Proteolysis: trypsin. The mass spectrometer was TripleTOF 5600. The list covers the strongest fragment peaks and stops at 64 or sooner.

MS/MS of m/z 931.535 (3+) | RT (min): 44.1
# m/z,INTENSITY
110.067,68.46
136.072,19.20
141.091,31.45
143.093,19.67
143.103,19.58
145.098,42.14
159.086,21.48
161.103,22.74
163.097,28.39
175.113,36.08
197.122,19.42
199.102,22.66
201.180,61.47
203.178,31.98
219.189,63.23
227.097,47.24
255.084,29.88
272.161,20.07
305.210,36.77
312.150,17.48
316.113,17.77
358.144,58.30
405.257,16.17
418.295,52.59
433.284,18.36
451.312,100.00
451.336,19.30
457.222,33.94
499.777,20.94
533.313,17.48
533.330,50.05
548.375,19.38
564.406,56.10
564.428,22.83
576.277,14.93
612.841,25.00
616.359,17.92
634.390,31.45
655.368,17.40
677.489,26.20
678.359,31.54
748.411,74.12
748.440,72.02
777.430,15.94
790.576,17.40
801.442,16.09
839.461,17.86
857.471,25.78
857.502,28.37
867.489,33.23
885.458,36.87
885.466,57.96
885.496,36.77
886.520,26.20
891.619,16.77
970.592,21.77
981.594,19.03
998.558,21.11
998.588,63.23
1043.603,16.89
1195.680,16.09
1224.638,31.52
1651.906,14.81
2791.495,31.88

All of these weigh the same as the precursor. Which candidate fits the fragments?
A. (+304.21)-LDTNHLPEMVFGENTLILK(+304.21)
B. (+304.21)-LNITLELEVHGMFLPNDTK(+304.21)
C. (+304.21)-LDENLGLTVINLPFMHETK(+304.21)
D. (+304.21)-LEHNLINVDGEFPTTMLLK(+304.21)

A

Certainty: 99%
Peaks accounted for: 451.31 y1, 748.41 b4, 358.14 int(PEM), 885.47 b5, 564.41 y2, 418.30 b1, 533.33 b2, 885.46 b13-H2O^2, 678.36 b9^2, 1224.64 b8, 677.49 y3, 612.84 b8^2, 998.56 b6, 499.78 b6^2, 616.36 b3-H2O, 790.58 y4, 891.62 y5